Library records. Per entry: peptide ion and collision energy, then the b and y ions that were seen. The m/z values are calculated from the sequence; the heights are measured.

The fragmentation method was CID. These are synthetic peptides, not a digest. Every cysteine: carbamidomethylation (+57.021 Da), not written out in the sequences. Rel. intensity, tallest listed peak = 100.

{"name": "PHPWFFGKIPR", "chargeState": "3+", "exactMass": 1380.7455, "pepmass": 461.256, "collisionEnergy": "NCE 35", "mz_array": [136.589, 175.119, 193.132, 235.119, 257.179, 272.172, 285.690, 332.172, 333.163, 359.224, 385.256, 432.758, 435.208, 499.256, 513.351, 518.251, 525.798, 555.798, 570.372, 574.324, 642.854, 665.319, 717.441, 812.388, 864.509, 869.409, 997.504, 1050.588], "intensity_array": [1, 1, 1, 19, 1, 1, 1, 1, 1, 1, 1, 1, 1, 1, 1, 1, 1, 1, 1, 100, 1, 1, 1, 1, 1, 1, 1, 1], "annotation": ["y_2++", "y_1+", "y_3++", "b_2+", "y_4++", "y_2+", "y_5++", "b_3+", "b_5++", "y_6++", "y_3+", "y_7++", "b_7++", "b_8++", "y_4+", "b_4+", "y_8++", "b_9++", "y_5+", "y_9++", "y_10++", "b_5+", "y_6+", "b_6+", "y_7+", "b_7+", "b_8+", "y_8+"]}

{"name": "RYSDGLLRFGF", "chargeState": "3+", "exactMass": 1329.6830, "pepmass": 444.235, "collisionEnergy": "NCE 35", "mz_array": [160.589, 166.086, 204.106, 223.108, 263.642, 290.130, 320.172, 320.184, 346.672, 370.176, 376.726, 403.214, 405.237, 407.204, 481.264, 506.267, 522.231, 526.277, 554.799, 579.252, 583.309, 639.361, 692.336, 752.445, 809.467], "intensity_array": [1, 34, 1, 7, 1, 3, 68, 68, 52, 29, 8, 31, 5, 7, 65, 1, 5, 56, 56, 50, 79, 100, 32, 1, 1], "annotation": ["b_2++", "y_1+", "b_3++", "y_2+", "y_4++", "b_5++", "b_2+", "y_5++", "b_6++", "y_3+", "y_6++", "b_7++", "y_7++", "b_3+", "b_8++", "y_9++", "b_4+", "y_4+", "b_9++", "b_5+", "b_10++", "y_5+", "b_6+", "y_6+", "y_7+"]}

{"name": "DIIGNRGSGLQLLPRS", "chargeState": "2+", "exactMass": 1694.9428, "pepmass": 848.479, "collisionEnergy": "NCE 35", "mz_array": [262.151, 342.202, 359.204, 399.224, 407.214, 435.725, 442.272, 472.288, 485.788, 492.267, 513.267, 514.298, 556.296, 585.372, 592.349, 612.838, 649.370, 669.368, 669.380, 677.881, 713.430, 726.389, 734.423, 790.965, 795.957, 813.421, 826.515, 870.443, 883.536, 970.568, 983.527, 1027.589, 1111.585, 1183.691, 1224.670, 1297.734, 1337.754, 1354.755, 1434.806, 1467.839, 1580.923], "intensity_array": [1, 4, 5, 1, 1, 1, 1, 3, 1, 1, 1, 1, 1, 3, 1, 1, 1, 4, 4, 3, 3, 2, 2, 100, 10, 3, 3, 1, 4, 2, 2, 13, 4, 1, 4, 1, 17, 1, 1, 1, 1], "annotation": ["y_2+", "b_3+", "y_3+", "b_4+", "b_8++", "b_9++", "y_8++", "y_4+", "y_9++", "b_10++", "b_5+", "y_10++", "b_11++", "y_5+", "y_11++", "b_12++", "y_12++", "b_6+", "b_13++", "y_13++", "y_6+", "b_7+", "y_14++", "y_15++", "b_15++", "b_8+", "y_7+", "b_9+", "y_8+", "y_9+", "b_10+", "y_10+", "b_11+", "y_11+", "b_12+", "y_12+", "b_13+", "y_13+", "b_14+", "y_14+", "y_15+"]}

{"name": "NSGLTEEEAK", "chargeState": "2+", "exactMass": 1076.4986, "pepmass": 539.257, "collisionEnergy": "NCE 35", "mz_array": [202.082, 218.150, 259.104, 303.142, 347.193, 372.188, 410.208, 473.235, 476.235, 482.235, 602.278, 605.278, 706.325, 731.321, 819.409, 860.363, 876.431, 931.400, 963.463], "intensity_array": [16, 5, 21, 1, 9, 36, 1, 10, 11, 21, 3, 18, 100, 3, 13, 7, 63, 4, 1], "annotation": ["b_2+", "y_2+", "b_3+", "y_5++", "y_3+", "b_4+", "y_7++", "b_5+", "y_4+", "y_9++", "b_6+", "y_5+", "y_6+", "b_7+", "y_7+", "b_8+", "y_8+", "b_9+", "y_9+"]}

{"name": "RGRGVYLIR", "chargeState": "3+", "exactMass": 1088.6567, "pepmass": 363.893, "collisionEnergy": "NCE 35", "mz_array": [144.605, 175.119, 185.619, 201.147, 214.130, 263.664, 282.679, 288.203, 332.213, 345.196, 370.231, 401.287, 401.738, 427.252, 438.774, 458.280, 467.285, 526.321, 564.350, 663.419, 689.384, 720.440, 802.468], "intensity_array": [1, 44, 13, 2, 8, 2, 7, 26, 1, 14, 1, 100, 100, 1, 2, 59, 32, 1, 31, 4, 1, 7, 4], "annotation": ["y_2++", "y_1+", "b_3++", "y_3++", "b_2+", "b_5++", "y_4++", "y_2+", "y_5++", "b_6++", "b_3+", "y_3+", "b_7++", "b_4+", "y_7++", "b_8++", "y_8++", "b_5+", "y_4+", "y_5+", "b_6+", "y_6+", "b_7+"]}

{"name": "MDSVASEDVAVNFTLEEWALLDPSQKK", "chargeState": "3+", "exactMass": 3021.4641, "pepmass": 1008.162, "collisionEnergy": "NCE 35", "mz_array": [334.107, 351.693, 403.266, 408.235, 433.175, 464.777, 490.298, 500.295, 504.212, 587.351, 591.244, 593.335, 657.856, 702.378, 720.287, 722.378, 778.920, 815.462, 829.443, 835.314, 902.978, 928.546, 934.382, 959.999, 999.583, 1045.052, 1104.488, 1152.099, 1185.663, 1314.705, 1365.599, 1443.748, 1446.219, 1466.647, 1556.832, 1579.731, 1657.880, 1708.773, 1837.816], "intensity_array": [9, 1, 5, 3, 11, 4, 3, 4, 17, 46, 6, 7, 11, 18, 8, 10, 8, 12, 31, 14, 16, 16, 26, 54, 64, 100, 8, 32, 18, 13, 33, 3, 4, 2, 4, 2, 9, 1, 1], "annotation": ["b_3+", "y_6++", "y_3+", "y_7++", "b_4+", "y_8++", "y_4+", "y_9++", "b_5+", "y_5+", "b_6+", "y_10++", "y_11++", "y_6+", "b_7+", "y_12++", "y_13++", "y_7+", "y_14++", "b_8+", "y_15++", "y_8+", "b_9+", "y_16++", "y_9+", "y_18++", "b_11+", "y_20++", "y_10+", "y_11+", "b_13+", "y_12+", "y_26++", "b_14+", "y_13+", "b_15+", "y_14+", "b_16+", "b_17+"]}

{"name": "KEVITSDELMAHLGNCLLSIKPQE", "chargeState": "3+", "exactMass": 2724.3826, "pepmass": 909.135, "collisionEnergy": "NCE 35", "mz_array": [258.145, 276.119, 286.176, 351.195, 357.213, 373.172, 387.206, 464.279, 470.297, 501.267, 508.269, 544.294, 571.345, 601.316, 609.308, 614.351, 658.377, 677.837, 686.369, 701.383, 734.379, 754.898, 762.890, 773.404, 790.417, 814.467, 819.911, 855.937, 899.927, 902.447, 927.551, 956.469, 977.000, 1013.011, 1015.531, 1034.514, 1056.527, 1078.030, 1087.582, 1113.069, 1128.554, 1146.571, 1177.116, 1185.096, 1201.625, 1217.608, 1225.643, 1234.630, 1258.646, 1289.672, 1299.151, 1354.667, 1371.730, 1467.751, 1508.789, 1524.773, 1579.826, 1638.816, 1710.867, 1798.846, 1823.951, 1911.930, 1952.993], "intensity_array": [3, 2, 1, 1, 8, 62, 1, 1, 10, 52, 1, 1, 7, 1, 2, 11, 4, 39, 5, 39, 28, 13, 11, 16, 14, 25, 10, 14, 10, 1, 11, 36, 22, 84, 15, 14, 40, 36, 13, 100, 71, 13, 90, 54, 12, 33, 12, 64, 47, 10, 75, 10, 19, 4, 6, 2, 3, 2, 1, 1, 1, 1, 1], "annotation": ["b_2+", "y_2+", "b_5++", "y_6++", "b_3+", "y_3+", "b_7++", "y_8++", "b_4+", "y_4+", "b_9++", "y_9++", "b_5+", "y_10++", "b_11++", "y_5+", "b_6+", "b_12++", "y_12++", "y_6+", "b_13++", "y_13++", "b_14++", "b_7+", "y_14++", "y_7+", "b_15++", "y_15++", "b_16++", "b_8+", "y_8+", "b_17++", "y_17++", "b_18++", "b_9+", "y_18++", "b_19++", "y_19++", "y_9+", "b_20++", "y_20++", "b_10+", "b_21++", "y_21++", "y_10+", "b_11+", "b_22++", "y_22++", "y_11+", "b_23++", "y_23++", "b_12+", "y_12+", "b_13+", "y_13+", "b_14+", "y_14+", "b_15+", "y_15+", "b_16+", "y_16+", "b_17+", "y_17+"]}